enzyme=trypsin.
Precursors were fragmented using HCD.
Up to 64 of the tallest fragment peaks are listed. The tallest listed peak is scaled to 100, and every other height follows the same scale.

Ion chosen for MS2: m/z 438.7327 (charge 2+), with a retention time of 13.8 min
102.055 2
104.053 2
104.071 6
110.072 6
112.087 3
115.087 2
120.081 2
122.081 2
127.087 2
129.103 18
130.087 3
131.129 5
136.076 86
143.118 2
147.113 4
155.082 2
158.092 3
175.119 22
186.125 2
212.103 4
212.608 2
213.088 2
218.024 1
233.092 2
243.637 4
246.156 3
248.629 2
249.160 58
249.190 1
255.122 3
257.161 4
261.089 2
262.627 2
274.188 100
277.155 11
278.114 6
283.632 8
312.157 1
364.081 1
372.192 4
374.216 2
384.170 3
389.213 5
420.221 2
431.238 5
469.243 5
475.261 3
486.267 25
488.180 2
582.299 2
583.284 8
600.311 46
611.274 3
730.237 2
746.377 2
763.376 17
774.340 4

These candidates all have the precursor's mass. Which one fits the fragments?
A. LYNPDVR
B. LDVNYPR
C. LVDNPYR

Answer: A

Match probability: 99%
Identified fragments:
y1+: 175.119
y2+: 274.188
y3+: 389.213
y4+: 486.267
y4++: 243.637
y5+: 600.311
y6+: 763.376
b2+: 277.155
y1-NH3+: 158.092
y2-NH3+: 257.161
y3-NH3+: 372.192
y4-NH3+: 469.243
y5-H2O+: 582.299
y5-NH3+: 583.284
a2+: 249.160
int. NP: 212.103
int. PD: 213.088
int. YN: 278.114
int. PDV: 312.157
imm. R-NH3: 112.087
imm. Y: 136.076